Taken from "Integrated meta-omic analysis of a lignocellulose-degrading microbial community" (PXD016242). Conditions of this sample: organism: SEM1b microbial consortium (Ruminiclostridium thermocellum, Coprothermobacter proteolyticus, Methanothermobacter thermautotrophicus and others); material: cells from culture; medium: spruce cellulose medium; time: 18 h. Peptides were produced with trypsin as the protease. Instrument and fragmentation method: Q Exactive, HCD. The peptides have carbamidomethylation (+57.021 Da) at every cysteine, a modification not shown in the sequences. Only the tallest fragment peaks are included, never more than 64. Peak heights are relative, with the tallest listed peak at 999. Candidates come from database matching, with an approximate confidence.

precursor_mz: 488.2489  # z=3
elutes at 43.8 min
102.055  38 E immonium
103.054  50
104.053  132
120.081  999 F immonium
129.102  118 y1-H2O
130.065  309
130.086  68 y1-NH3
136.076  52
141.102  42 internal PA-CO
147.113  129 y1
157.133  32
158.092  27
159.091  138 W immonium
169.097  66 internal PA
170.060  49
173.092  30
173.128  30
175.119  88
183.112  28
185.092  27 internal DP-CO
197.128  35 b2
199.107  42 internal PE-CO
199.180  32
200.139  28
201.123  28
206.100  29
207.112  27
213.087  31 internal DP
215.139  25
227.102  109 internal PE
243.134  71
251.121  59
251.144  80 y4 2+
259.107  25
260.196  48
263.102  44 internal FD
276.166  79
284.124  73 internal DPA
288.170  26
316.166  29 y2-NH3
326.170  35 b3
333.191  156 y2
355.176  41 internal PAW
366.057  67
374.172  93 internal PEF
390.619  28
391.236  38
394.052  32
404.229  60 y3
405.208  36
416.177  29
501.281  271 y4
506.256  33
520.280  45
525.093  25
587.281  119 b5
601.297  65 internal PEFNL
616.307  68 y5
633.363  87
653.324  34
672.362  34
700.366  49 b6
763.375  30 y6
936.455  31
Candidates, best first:
- VPEFNLFDPAWK (99%)
Formula: C72H99N15O18
Theoretical neutral mass: 1461.7293 Da
Explained intensity: 63%
Bond coverage: 9 of 11
Protein: Glucose-1-phosphate adenylyltransferase (glgC, A3DK82)
Species: Acetivibrio thermocellus
Precursor neutral mass: 1461.725 Da
Probably co-isolated: ATENIDAIIEMIK (3+), giving b2 173.092, y2 260.196, y3 391.236, b4 416.177, y4 520.280, y5 633.363